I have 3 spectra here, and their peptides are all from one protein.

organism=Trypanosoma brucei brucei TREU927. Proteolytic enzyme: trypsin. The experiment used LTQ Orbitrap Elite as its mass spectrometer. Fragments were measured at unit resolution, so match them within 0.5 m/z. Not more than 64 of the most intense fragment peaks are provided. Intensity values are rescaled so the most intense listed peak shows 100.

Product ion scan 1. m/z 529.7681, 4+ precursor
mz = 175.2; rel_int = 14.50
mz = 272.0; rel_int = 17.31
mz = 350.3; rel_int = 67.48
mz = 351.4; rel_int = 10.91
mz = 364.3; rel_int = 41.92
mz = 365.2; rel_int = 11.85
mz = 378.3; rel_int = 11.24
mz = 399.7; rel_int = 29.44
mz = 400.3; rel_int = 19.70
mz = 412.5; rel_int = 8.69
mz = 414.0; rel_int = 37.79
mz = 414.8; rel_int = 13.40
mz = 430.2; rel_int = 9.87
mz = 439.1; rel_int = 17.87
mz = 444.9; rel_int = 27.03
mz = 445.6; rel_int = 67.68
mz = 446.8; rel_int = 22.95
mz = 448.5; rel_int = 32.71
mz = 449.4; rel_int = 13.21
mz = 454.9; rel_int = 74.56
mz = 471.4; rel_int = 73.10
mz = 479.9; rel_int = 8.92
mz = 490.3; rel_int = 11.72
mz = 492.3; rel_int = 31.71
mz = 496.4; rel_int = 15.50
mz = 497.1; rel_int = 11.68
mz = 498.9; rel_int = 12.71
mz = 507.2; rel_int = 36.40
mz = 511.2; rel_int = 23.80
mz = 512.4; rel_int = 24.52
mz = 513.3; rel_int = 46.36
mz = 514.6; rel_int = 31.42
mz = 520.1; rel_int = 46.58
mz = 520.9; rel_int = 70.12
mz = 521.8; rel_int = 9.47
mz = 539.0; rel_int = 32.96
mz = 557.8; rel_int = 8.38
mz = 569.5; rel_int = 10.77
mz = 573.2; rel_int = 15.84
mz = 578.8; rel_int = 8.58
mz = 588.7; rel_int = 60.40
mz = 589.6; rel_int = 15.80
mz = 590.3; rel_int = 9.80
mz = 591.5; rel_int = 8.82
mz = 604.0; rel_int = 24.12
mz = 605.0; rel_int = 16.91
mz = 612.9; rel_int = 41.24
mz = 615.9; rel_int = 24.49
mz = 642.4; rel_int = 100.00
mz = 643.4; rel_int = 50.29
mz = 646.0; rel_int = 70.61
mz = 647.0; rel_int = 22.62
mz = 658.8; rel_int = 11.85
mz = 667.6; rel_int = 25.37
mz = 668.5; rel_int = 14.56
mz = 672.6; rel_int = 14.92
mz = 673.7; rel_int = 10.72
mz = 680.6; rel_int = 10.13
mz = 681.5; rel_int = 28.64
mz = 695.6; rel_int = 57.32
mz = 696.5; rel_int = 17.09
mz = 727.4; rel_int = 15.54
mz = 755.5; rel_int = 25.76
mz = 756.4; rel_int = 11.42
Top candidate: RLC[+57.0215]C[+57.0215]HVDVPSHIELQPR
Match probability: 99%
Labelled peaks: 642.4 y5, 454.9 b11^3, 471.4 b7^2, 646.0 y11^2, 520.9 b8^2, 588.7 y10^2, 695.6 y12^2, 643.4 y5 13C, 513.3 y4, 364.3 b5^2, 612.9 b10^2, 414.0 b6^2, 539.0 y9^2, 681.5 b11^2, 755.5 y6, 400.3 y3, 272.0 y2, 573.2 b4-NH3 or b14^3, 727.4 b5, 175.2 y1, 490.3 y8^2, 756.4 y6 13C, 569.5 b9^2, 430.2 b3, 590.3 b4

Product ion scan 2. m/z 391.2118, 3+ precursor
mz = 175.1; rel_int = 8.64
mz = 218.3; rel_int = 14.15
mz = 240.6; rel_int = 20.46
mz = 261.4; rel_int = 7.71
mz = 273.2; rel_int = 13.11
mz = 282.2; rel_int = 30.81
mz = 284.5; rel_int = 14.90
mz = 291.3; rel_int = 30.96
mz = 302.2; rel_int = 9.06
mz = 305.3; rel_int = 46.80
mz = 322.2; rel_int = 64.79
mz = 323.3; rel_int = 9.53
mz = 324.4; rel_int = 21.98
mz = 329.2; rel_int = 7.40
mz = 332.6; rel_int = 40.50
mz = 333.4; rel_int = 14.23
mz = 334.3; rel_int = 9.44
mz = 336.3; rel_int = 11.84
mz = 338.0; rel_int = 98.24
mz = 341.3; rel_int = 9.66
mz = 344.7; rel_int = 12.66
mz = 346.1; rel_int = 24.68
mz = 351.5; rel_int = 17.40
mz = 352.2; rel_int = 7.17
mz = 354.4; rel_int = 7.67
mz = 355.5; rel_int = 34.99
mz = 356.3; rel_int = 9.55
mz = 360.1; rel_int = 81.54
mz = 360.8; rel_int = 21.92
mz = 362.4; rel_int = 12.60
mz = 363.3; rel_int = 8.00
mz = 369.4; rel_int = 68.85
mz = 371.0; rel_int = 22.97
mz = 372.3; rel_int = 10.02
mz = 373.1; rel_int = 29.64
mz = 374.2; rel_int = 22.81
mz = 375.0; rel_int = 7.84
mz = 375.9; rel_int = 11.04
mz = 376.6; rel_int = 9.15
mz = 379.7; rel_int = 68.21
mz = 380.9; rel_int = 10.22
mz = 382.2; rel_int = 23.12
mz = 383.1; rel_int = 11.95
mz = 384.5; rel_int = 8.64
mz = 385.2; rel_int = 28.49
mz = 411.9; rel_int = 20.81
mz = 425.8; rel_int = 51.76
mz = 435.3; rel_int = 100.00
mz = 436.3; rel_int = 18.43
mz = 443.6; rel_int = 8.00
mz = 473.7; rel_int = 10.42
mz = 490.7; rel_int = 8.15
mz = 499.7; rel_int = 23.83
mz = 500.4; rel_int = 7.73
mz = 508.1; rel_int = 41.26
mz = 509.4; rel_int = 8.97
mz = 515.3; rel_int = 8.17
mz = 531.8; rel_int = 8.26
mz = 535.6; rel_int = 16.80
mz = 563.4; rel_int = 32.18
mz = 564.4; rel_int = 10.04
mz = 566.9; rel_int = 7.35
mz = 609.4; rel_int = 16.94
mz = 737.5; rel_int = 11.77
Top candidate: AHDAITQLFR
Match probability: 99%
Labelled peaks: 435.3 y3, 369.4 b7^2, 322.2 y2, 425.8 b8^2, 305.3 b6^2, 508.1 b5, 332.6 y5^2, 563.4 y4, 282.2 y4^2, 436.3 y3 13C, 609.4 b6, 737.5 b7, 564.4 y4 13C, 175.1 y1

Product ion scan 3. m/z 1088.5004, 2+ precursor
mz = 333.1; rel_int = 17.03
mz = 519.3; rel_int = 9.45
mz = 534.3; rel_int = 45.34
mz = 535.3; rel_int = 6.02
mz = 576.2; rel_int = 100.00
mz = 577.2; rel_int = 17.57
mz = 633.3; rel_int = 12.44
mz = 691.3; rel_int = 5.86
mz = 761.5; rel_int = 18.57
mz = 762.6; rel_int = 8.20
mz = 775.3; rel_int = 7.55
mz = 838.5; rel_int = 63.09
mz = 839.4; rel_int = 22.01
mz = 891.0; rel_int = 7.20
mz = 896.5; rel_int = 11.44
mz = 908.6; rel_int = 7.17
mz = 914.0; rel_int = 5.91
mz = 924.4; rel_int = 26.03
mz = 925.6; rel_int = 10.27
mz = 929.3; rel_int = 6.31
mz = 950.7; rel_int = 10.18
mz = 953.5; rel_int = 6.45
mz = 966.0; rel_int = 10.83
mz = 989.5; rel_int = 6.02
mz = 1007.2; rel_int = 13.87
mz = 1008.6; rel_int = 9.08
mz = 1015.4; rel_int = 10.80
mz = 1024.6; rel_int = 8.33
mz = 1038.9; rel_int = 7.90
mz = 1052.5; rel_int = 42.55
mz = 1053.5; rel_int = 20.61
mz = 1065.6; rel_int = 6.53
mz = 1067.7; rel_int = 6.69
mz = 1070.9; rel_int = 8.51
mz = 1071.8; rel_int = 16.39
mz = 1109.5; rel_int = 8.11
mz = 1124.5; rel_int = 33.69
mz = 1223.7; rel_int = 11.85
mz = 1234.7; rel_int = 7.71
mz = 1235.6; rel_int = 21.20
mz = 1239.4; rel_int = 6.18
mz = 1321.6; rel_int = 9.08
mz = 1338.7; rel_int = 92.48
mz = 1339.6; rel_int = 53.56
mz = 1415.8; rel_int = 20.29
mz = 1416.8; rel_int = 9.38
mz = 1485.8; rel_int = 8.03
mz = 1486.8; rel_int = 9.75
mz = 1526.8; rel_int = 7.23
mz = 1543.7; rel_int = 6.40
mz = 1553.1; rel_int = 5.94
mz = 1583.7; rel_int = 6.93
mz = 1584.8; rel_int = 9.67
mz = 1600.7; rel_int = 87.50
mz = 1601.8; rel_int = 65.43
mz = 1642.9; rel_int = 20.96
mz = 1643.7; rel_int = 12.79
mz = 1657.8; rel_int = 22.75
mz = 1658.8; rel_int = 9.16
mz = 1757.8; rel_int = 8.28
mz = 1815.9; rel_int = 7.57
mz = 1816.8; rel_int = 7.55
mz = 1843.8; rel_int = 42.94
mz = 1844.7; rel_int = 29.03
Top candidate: YRVDVQYQGNDFDGWWK
Match probability: 99%
Labelled peaks: 576.2 y4, 1338.7 b11, 1600.7 b13, 1601.8 b13 13C, 838.5 y6, 1339.6 b11 13C, 534.3 b4, 1843.8 b15, 1052.5 b8, 1124.5 y9, 1844.7 b15 13C, 924.4 b7, 1657.8 b14, 839.4 y6 13C, 1235.6 y10-NH3, 1642.9 y13, 1053.5 b8 13C, 1415.8 y11, 761.5 b6, 577.2 y4 13C, 333.1 y2, 1007.2 y16^2, 1643.7 y13 13C, 633.3 b5, 1223.7 b10, 896.5 a7, 1015.4 b16^2, 925.6 b7 13C, 519.3 y3, 1416.8 y11 13C, 1658.8 b14 13C, 1321.6 b11-NH3, 1024.6 a8, 1757.8 y14, 762.6 b6 13C, 1109.5 b9, 1485.8 b12, 1234.7 y10-H2O, 1815.9 a15, 1526.8 y12-NH3, 1583.7 b13-NH3, 1067.7 y8, 953.5 y7, 1543.7 y12, 929.3 y15^2, 535.3 b4 13C, 691.3 y5

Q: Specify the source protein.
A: tRNA pseudouridine synthase A-like protein (Tb10.61.0690, Q387U9).

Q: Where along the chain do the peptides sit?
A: AHDAITQLFR (68-77), YRVDVQYQGNDFDGWWK (178-194), RLCCHVDVPSHIELQPR (273-289).

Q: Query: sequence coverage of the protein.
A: Coverage = 44/579 residues = 8%.